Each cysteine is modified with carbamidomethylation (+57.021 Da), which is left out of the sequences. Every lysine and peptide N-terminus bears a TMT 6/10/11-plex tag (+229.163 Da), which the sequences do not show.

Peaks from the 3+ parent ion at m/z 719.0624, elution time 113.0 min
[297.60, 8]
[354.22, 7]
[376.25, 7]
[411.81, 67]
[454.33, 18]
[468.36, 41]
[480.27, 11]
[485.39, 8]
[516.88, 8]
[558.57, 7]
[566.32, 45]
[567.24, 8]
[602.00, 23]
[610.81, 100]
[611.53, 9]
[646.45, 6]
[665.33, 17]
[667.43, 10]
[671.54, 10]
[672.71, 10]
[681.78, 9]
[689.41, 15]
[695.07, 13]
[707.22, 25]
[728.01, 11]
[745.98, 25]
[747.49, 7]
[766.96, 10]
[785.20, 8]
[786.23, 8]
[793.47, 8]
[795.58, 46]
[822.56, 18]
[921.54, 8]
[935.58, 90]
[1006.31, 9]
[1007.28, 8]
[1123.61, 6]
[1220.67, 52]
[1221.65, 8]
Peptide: IHNIDIPTTQQVPHIEA (0.99)
Calculated monoisotopic mass: 2154.1636 Da
Error: +0.8 ppm
Matched intensity: 83%
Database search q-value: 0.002
Protein: Structural maintenance of chromosomes flexible hinge domain-containing protein 1 (SMCHD1, A6NHR9)
Location: 1674-1690
Protein's organism: Homo sapiens
Neutral mass: 2154.165 Da
Residues the ladder does not order: I1-H2, P13-I15, E16-A17
Annotation:
297.60 b3++
354.22 b4++
411.81 b5++
468.36 b6++
480.27 b2+
516.88 b7++
558.57 b8-H2O++
566.32 y5+
567.24 y5+ M+1
602.00 y11-H2O++
610.81 y11++
646.45 b15+++
665.33 y6+
667.43 y12++
681.78 b10++
689.41 b4-H2O+ or b16+++
707.22 b4+
745.98 b11++
793.47 y7+
795.58 b12++
822.56 b5+
921.54 y8+
935.58 b6+
1123.61 y10+
1220.67 y11+
1221.65 y11+ M+1

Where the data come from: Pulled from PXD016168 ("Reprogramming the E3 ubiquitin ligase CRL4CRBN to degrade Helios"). Taxon: Homo sapiens. Recorded for this sample: run type: fraction series; strain: Jurkat; material: cells; health: T-cell acute lymphoblastic leukemia cell line; time: 4 hours; tmt channels: vehicle (DMSO) x3, ALV1 1 µM, ALV2 1 µM; fraction: 10. The proteins underwent trypsin digestion. The instrument was Orbitrap Fusion Lumos, and the fragmentation method was CID. Fragments were measured at unit resolution, so match them within 0.5 m/z.